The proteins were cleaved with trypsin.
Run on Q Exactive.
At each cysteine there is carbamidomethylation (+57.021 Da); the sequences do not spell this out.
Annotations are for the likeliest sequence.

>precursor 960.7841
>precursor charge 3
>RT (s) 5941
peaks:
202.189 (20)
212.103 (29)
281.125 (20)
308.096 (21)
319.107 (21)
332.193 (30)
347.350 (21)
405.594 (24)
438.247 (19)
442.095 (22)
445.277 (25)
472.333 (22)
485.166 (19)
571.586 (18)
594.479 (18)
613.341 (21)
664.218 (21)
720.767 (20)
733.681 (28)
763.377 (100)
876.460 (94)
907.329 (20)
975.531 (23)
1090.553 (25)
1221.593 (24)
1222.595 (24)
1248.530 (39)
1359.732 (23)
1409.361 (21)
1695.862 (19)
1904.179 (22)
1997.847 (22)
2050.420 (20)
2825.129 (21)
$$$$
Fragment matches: 763.377: y(7), 876.460: y(8), 1248.530: b(11), 332.193: y(3), 1090.553: y(10), 445.277: y(4), 1222.595: y(11) 13C, 1221.593: y(11), 975.531: y(9), 319.107: internal SCA
Hits:
#1 MSNYHIATTDNPNSLMDVLSCALGQK, strong, 90%
PTMs: only the fixed ones
Cleavages seen: 8 of 25
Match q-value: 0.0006
Residues the ladder does not order: M1-N11, P12-L15, S20-A22, G24-K26